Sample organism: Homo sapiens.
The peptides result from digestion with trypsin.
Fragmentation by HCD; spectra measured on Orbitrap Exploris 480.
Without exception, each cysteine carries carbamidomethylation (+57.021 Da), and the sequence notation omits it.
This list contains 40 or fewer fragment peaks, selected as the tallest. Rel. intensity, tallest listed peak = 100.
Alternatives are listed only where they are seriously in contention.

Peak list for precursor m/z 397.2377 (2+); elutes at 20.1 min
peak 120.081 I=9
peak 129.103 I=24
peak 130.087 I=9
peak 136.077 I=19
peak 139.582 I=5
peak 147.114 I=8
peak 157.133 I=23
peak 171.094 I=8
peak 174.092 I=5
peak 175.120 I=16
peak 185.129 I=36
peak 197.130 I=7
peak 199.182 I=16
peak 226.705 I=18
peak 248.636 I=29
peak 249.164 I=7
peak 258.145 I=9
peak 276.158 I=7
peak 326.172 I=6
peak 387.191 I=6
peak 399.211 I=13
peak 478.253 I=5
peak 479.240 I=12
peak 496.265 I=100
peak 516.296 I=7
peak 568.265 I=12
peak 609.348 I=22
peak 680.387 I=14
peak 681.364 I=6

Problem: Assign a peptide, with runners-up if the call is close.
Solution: LALPSHR
How sure: confident

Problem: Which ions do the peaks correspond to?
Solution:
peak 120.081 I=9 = ?
peak 129.103 I=24 = ?
peak 130.087 I=9 = ?
peak 136.077 I=19 = ?
peak 139.582 I=5 = ?
peak 147.114 I=8 = ?
peak 157.133 I=23 = a2
peak 171.094 I=8 = ?
peak 174.092 I=5 = ?
peak 175.120 I=16 = y1
peak 185.129 I=36 = b2
peak 197.130 I=7 = ?
peak 199.182 I=16 = ?
peak 226.705 I=18 = ?
peak 248.636 I=29 = y4^2+
peak 249.164 I=7 = ?
peak 258.145 I=9 = ?
peak 276.158 I=7 = ?
peak 326.172 I=6 = ?
peak 387.191 I=6 = ?
peak 399.211 I=13 = y3
peak 478.253 I=5 = y4-H2O
peak 479.240 I=12 = y4-NH3
peak 496.265 I=100 = y4
peak 516.296 I=7 = ?
peak 568.265 I=12 = ?
peak 609.348 I=22 = y5
peak 680.387 I=14 = y6
peak 681.364 I=6 = ?